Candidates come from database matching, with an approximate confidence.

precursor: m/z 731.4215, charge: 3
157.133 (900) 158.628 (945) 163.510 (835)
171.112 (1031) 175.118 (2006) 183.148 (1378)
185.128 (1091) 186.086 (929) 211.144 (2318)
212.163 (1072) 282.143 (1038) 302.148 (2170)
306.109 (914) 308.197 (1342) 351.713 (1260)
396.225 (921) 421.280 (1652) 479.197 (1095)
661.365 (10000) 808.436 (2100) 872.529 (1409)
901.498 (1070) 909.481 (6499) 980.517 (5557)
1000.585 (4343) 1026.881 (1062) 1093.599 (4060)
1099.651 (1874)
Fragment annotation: 175.118 -> y1 +R | 661.365 -> y5 | 808.436 -> y6 +F | 909.481 -> y7 +T | 980.517 -> y8 +A | 1093.599 -> y9 +L | 211.144 -> b2 +IP | 308.197 -> b3 +P | 421.280 -> b4 +L | 872.529 -> b9 | 1000.585 -> b10 +Q | 1099.651 -> b11 +V | 183.148 -> a2 | 157.133 -> internal LA-28 | 171.112 -> internal LG | 185.128 -> internal LA | 186.086 -> internal GQ | 282.143 -> internal PSP | 396.225 -> internal PLGQ
Plausible peptides:
1. IPPLPSPLGQVLATFPLFER - 0.98
Mods: none
Calculated monoisotopic mass: 2191.2405 Da
Explained intensity: 83%
Protein: PDS-like 1, phytoene desaturase-like protein, phytoene dehydrogenase-like protein (PDS-like1, B5Y509)
Taxon: Phaeodactylum tricornutum
Observed mass: 2191.243 Da
Stretches of unproven order: I1-P2, P5-G9, P16-E19

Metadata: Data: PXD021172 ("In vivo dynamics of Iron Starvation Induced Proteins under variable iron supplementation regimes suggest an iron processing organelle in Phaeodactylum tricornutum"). The sample comes from Phaeodactylum tricornutum. Conditions of this sample: material: cells. Peptides were produced with trypsin as the protease. Instrument = Q Exactive Plus.